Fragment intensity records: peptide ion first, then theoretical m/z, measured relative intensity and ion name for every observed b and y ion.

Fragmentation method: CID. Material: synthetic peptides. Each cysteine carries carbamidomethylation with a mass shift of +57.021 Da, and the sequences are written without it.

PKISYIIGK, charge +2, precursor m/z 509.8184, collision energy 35
147.113 = 1 (y1)
204.134 = 6 (y2)
213.639 = 1 (b4++)
215.655 = 5 (y4++)
226.155 = 30 (b2)
317.218 = 6 (y3)
339.239 = 17 (b3)
340.703 = 4 (y6++)
351.713 = 1 (b6++)
397.245 = 1 (y7++)
430.302 = 1 (y4)
436.766 = 3 (b8++)
461.292 = 36 (y8++)
593.366 = 5 (y5)
680.398 = 35 (y6)
702.419 = 5 (b6)
793.482 = 100 (y7)
815.503 = 9 (b7)
872.524 = 8 (b8)
921.577 = 7 (y8)

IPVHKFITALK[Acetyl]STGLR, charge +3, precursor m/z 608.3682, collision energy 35
175.119 = 3 (y1)
211.144 = 4 (b2)
267.156 = 3 (y5++)
288.203 = 6 (y2)
310.213 = 5 (b3)
345.224 = 18 (y3)
352.208 = 6 (y6++)
361.721 = 4 (b6++)
408.751 = 25 (y7++)
418.263 = 11 (b7++)
444.269 = 11 (y8++)
446.272 = 28 (y4)
447.271 = 14 (b4)
468.787 = 9 (b8++)
494.793 = 15 (y9++)
504.305 = 34 (b9++)
533.304 = 100 (y5)
551.335 = 12 (y10++)
560.847 = 54 (b10++)
575.366 = 9 (b5)
624.869 = 3 (y11++)
645.900 = 38 (b11++)
689.416 = 29 (b12++)
703.410 = 56 (y6)
722.435 = 14 (b6)
739.940 = 9 (b13++)
757.446 = 33 (y13++)
768.451 = 11 (b14++)
806.980 = 39 (y14++)
816.494 = 29 (y7)
824.993 = 19 (b15++)
835.519 = 12 (b7)
855.507 = 40 (y15++)
887.531 = 11 (y8)
936.567 = 5 (b8)
988.579 = 8 (y9)
1007.604 = 11 (b9)
1101.663 = 1 (y10)
1120.688 = 4 (b10)
1248.731 = 1 (y11)

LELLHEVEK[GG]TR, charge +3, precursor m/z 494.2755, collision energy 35
175.119 = 9 (y1)
243.134 = 19 (b2)
259.656 = 3 (y3++)
276.167 = 5 (y2)
324.177 = 1 (y4++)
356.218 = 3 (b3)
368.205 = 2 (b6++)
373.711 = 4 (y5++)
417.740 = 9 (b7++)
438.233 = 5 (y6++)
469.302 = 12 (b4)
482.261 = 43 (b8++)
506.762 = 9 (y7++)
518.305 = 14 (y3)
563.304 = 11 (y8++)
603.330 = 11 (b9++)
606.361 = 4 (b5)
619.846 = 100 (y9++)
647.347 = 13 (y4)
653.854 = 2 (b10++)
684.367 = 30 (y10++)
735.404 = 2 (b6)
746.416 = 9 (y5)
834.472 = 2 (b7)
875.458 = 2 (y6)

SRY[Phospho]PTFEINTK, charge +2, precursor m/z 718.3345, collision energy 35
244.140 = 6 (b2)
248.160 = 13 (y2)
343.139 = 5 (b5++)
362.203 = 21 (y3)
376.203 = 1 (y6++)
416.673 = 1 (b6++)
475.287 = 46 (y4)
481.194 = 6 (b7++)
487.170 = 18 (b3)
537.736 = 10 (b8++)
584.223 = 2 (b4)
594.758 = 6 (b9++)
596.768 = 3 (y9++)
604.330 = 17 (y5)
645.282 = 15 (b10++)
674.818 = 9 (y10++)
685.271 = 14 (b5)
751.398 = 7 (y6)
832.339 = 18 (b6)
852.446 = 1 (y7)
949.499 = 23 (y8)
961.382 = 100 (b7)
1074.466 = 68 (b8)
1188.509 = 51 (b9)
1192.529 = 9 (y9)
1289.556 = 8 (b10)

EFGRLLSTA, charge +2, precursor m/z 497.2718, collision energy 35
191.103 = 45 (y2)
277.118 = 8 (b2)
278.135 = 100 (y3)
358.708 = 2 (b6++)
391.219 = 10 (y4)
432.751 = 6 (y8++)
452.748 = 65 (b8++)
490.241 = 4 (b4)
504.303 = 4 (y5)
603.325 = 4 (b5)
660.404 = 2 (y6)
716.409 = 65 (b6)
717.425 = 51 (y7)
803.441 = 18 (b7)

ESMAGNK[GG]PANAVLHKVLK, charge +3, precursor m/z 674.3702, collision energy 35
217.082 = 2 (b2)
244.184 = 3 (y4++)
260.197 = 9 (y2)
312.713 = 5 (y5++)
348.122 = 6 (b3)
359.265 = 10 (y3)
369.255 = 4 (y6++)
416.685 = 2 (b7++)
419.159 = 9 (b4)
454.308 = 9 (y8++)
465.211 = 4 (b8++)
476.181 = 4 (b5)
487.360 = 10 (y4)
500.729 = 2 (b9++)
511.329 = 17 (y9++)
546.848 = 14 (y10++)
590.224 = 14 (b6)
593.269 = 12 (b11++)
595.374 = 84 (y11++)
624.419 = 41 (y5)
642.804 = 17 (b12++)
699.346 = 3 (b13++)
716.443 = 57 (y12++)
737.503 = 25 (y6)
767.875 = 8 (b14++)
773.465 = 47 (y13++)
801.976 = 100 (y14++)
831.923 = 3 (b15++)
832.362 = 14 (b7)
836.572 = 8 (y7)
837.494 = 73 (y15++)
881.457 = 11 (b16++)
903.014 = 50 (y16++)
907.609 = 8 (y8)
929.415 = 28 (b8)
937.999 = 19 (b17++)
946.530 = 5 (y17++)
1000.452 = 4 (b9)
1021.652 = 3 (y9)
1092.689 = 1 (y10)
1189.742 = 2 (y11)

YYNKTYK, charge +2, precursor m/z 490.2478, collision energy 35
147.113 = 5 (y1)
270.163 = 2 (y4++)
310.176 = 8 (y2)
327.134 = 17 (b2)
335.663 = 1 (b5++)
408.716 = 14 (y6++)
411.224 = 15 (y3)
417.195 = 3 (b6++)
441.177 = 5 (b3)
539.319 = 13 (y4)
569.272 = 9 (b4)
653.362 = 100 (y5)
670.320 = 12 (b5)
816.425 = 25 (y6)
833.383 = 17 (b6)

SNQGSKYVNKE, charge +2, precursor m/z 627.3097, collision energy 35
202.082 = 13 (b2)
276.155 = 24 (y2)
330.141 = 12 (b3)
383.180 = 2 (b7++)
387.162 = 8 (b4)
390.198 = 42 (y3)
390.716 = 4 (y6++)
462.743 = 2 (y8++)
474.194 = 11 (b5)
489.267 = 24 (y4)
489.736 = 4 (b9++)
526.772 = 48 (y9++)
553.783 = 38 (b10++)
583.794 = 28 (y10++)
602.289 = 18 (b6)
652.330 = 38 (y5)
765.353 = 33 (b7)
780.425 = 19 (y6)
864.421 = 100 (b8)
867.457 = 20 (y7)
924.479 = 74 (y8)
978.464 = 82 (b9)
1052.537 = 11 (y9)
1106.559 = 7 (b10)